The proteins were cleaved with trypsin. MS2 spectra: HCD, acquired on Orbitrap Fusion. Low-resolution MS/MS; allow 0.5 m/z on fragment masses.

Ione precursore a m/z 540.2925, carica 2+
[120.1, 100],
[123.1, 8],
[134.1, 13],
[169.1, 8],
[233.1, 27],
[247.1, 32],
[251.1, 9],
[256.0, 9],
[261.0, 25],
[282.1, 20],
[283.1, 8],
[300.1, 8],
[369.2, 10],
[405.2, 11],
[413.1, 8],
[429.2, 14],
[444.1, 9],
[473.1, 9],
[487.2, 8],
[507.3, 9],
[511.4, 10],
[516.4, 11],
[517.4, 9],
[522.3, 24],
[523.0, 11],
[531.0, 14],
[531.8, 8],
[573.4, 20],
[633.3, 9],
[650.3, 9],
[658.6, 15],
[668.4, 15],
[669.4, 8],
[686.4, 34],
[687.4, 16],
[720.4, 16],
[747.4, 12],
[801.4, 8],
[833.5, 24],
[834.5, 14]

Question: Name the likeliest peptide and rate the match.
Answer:
* FGISPALFID (almost certain)

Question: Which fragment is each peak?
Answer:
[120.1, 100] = ?,
[123.1, 8] = ?,
[134.1, 13] = y1,
[169.1, 8] = ?,
[233.1, 27] = ?,
[247.1, 32] = y2,
[251.1, 9] = ?,
[256.0, 9] = ?,
[261.0, 25] = ?,
[282.1, 20] = ?,
[283.1, 8] = ?,
[300.1, 8] = b3-18,
[369.2, 10] = ?,
[405.2, 11] = b4,
[413.1, 8] = ?,
[429.2, 14] = ?,
[444.1, 9] = ?,
[473.1, 9] = ?,
[487.2, 8] = ?,
[507.3, 9] = y4,
[511.4, 10] = ?,
[516.4, 11] = ?,
[517.4, 9] = ?,
[522.3, 24] = ?,
[523.0, 11] = ?,
[531.0, 14] = ?,
[531.8, 8] = ?,
[573.4, 20] = b6,
[633.3, 9] = ?,
[650.3, 9] = ?,
[658.6, 15] = ?,
[668.4, 15] = b7-18,
[669.4, 8] = b7-18 isotope,
[686.4, 34] = b7,
[687.4, 16] = b7 isotope,
[720.4, 16] = ?,
[747.4, 12] = ?,
[801.4, 8] = ?,
[833.5, 24] = b8,
[834.5, 14] = b8 isotope

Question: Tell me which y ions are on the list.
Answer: y1, y2 and y4.